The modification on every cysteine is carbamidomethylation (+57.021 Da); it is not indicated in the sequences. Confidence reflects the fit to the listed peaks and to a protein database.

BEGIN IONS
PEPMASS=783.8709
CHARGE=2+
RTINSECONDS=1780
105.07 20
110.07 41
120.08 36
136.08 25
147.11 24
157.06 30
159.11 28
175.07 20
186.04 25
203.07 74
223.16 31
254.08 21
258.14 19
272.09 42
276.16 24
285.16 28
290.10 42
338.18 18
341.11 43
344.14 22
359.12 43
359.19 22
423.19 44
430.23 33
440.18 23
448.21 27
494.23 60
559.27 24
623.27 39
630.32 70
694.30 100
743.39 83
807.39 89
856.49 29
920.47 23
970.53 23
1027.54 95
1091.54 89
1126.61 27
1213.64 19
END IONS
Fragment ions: 147.11 is y1 +K, 276.16 is y2 +E, 423.19 is y3 +M[+15.9949], 494.23 is y4 +A, 623.27 is y5 +E, 694.30 is y6 +A, 807.39 is y7 +I, 920.47 is y8 +I, 1091.54 is y10 +GN, 203.07 is b2 +SD, 290.10 is b3 +S, 258.14 is y2-18, 359.19 is y3-64, 430.23 is y4-64, 559.27 is y5-64, 743.39 is y7-64, 970.53 is y9-64, 1027.54 is y10-64, 1126.61 is y11-64, 1213.64 is y12-64, 630.32 is y12-18(2+), 272.09 is b3-18, 359.12 is b4-18, 175.07 is a2, 285.16 is int(GNI)
Best hit: SDSSVGNIIAEAM[+15.9949]EK
Probability correct: 99%
Could also be: none in contention
Error: +1.9 ppm | Share of listed intensity explained: 73% | Backbone bonds with an ion: 11 of 14 | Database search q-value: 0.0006 | Observed mass: 1565.727 Da | Cleavage: one end was not made by the enzyme

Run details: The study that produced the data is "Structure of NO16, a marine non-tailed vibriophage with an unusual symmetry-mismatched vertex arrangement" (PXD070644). Species in the dataset: Vibrio anguillarum and Elsinorevirus NO16. Sample conditions: material: SDS-PAGE gel band (60 kDa) of purified phage preparation; extract: in-gel trypsin digestion. For digestion, trypsin was used. Run on Orbitrap Exploris 240, fragmented with HCD.